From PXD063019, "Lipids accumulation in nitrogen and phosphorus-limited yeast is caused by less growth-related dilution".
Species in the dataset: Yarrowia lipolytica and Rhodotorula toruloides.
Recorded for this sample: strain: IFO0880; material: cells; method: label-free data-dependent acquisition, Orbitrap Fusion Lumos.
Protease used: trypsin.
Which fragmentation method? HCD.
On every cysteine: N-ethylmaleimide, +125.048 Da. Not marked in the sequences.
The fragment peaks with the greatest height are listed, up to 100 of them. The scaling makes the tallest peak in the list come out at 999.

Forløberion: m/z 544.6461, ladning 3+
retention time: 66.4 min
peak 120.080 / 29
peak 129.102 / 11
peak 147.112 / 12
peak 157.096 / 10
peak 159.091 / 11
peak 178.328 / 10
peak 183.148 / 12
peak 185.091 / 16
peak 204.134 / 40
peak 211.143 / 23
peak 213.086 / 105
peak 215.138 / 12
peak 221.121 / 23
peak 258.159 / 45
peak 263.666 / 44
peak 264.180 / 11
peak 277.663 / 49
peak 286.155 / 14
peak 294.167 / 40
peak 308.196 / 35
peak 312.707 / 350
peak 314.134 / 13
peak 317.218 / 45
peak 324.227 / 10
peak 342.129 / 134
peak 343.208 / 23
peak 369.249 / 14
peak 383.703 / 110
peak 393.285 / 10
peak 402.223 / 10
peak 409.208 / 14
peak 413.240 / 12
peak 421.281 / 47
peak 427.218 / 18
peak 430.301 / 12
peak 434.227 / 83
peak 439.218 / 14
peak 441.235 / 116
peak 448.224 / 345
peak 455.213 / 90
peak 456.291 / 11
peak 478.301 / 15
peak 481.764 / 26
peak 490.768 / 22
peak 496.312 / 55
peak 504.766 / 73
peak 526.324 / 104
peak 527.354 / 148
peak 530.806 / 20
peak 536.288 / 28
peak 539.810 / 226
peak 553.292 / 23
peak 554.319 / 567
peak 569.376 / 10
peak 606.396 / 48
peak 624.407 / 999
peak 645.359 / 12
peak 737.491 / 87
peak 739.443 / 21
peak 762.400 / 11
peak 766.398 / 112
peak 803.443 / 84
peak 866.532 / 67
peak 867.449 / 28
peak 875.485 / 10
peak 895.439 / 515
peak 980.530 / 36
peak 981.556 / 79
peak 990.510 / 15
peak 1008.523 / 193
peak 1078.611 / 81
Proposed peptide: RHFLPDELPPIIGK (0.99)
Modified residues: none; Elemental formula: C77H122N20O19; Monoisotopic mass: 1630.9195 Da; Error: -1.9 ppm; Explained intensity: 89%; Bond coverage: 12 of 13; Precursor neutral mass: 1630.916 Da
Explained peaks: 120.080 imm F; 129.102 y1-H2O; 147.112 y1; 183.148 internal LP-CO; 185.091 internal PD-CO; 204.134 y2; 211.143 internal LP; 213.086 internal PD; 221.121 b3++; 264.180 y5++; 277.663 b4++; 294.167 b2; 308.196 internal LPP; 312.707 y6++; 317.218 y3; 324.227 internal PII; 342.129 internal PDE; 369.249 y7++; 383.703 b6++; 413.240 a3; 421.281 internal LPPI; 430.301 y4; 439.218 b7-H2O++; 441.235 b3; 448.224 b7++; 455.213 internal LPDE; 478.301 internal PPIIG; 504.766 b8++; 526.324 a4; 527.354 y5; 530.806 y10-H2O++; 539.810 y10++; 553.292 b9++; 554.319 b4; 624.407 y6; 737.491 y7; 766.398 b6; 866.532 y8; 867.449 a7; 895.439 b7; 980.530 a8; 981.556 y9; 990.510 b8-H2O; 1008.523 b8; 1078.611 y10